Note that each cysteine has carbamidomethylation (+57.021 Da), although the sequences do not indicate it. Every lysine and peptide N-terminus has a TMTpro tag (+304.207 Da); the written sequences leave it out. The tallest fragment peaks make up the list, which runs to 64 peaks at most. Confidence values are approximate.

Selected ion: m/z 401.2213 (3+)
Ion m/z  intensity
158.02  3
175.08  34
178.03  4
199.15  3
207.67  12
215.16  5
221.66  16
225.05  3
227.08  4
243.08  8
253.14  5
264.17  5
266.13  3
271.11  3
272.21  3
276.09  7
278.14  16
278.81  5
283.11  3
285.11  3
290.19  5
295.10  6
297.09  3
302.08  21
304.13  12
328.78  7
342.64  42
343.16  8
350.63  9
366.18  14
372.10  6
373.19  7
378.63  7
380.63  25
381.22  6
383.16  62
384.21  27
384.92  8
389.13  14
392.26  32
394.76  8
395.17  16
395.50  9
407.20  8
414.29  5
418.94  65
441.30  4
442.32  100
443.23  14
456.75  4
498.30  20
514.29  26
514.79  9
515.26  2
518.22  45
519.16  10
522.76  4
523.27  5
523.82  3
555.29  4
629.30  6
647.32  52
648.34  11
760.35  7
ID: HIEEVDR (99%)
Calculated monoisotopic mass: 1200.6423 Da
Precursor error: -0.2 ppm
Backbone bonds with an ion: 6 of 6
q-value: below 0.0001
Protein match: tRNA(Ile)-lysidine synthase (tilS, A0A291QD92)
Protein's organism: Streptomyces formicae
Order not fixed by the main ion series: none
Assignments:
- 442.32: b1
- 647.32: y5
- 518.22: y4
- 342.64: b3²⁺
- 175.08: y1
- 514.29: b6²⁺
- 380.63: y6²⁺
- 221.66: b1²⁺
- 395.17: parent-H2O³⁺
- 278.14: b2²⁺
- 389.13: y3
- 443.23: b1+i
- 648.34: y5+i
- 519.16: y4+i
- 407.20: b4²⁺
- 760.35: y6
- 290.19: y2
- 414.29: a1
- 555.29: b2
- 456.75: b5²⁺

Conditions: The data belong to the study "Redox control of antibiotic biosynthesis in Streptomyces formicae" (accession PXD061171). The origin of the sample is Streptomyces formicae. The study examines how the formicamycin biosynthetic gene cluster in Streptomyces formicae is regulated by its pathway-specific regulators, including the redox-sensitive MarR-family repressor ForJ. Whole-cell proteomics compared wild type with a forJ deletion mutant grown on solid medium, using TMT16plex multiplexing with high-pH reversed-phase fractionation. Sample conditions: material: whole-cell biomass; medium: SFM agar; time: 5 days growth. Proteolysis: trypsin. Recorded with CID fragmentation (instrument: Orbitrap Eclipse). Fragment tolerance: 0.5 m/z.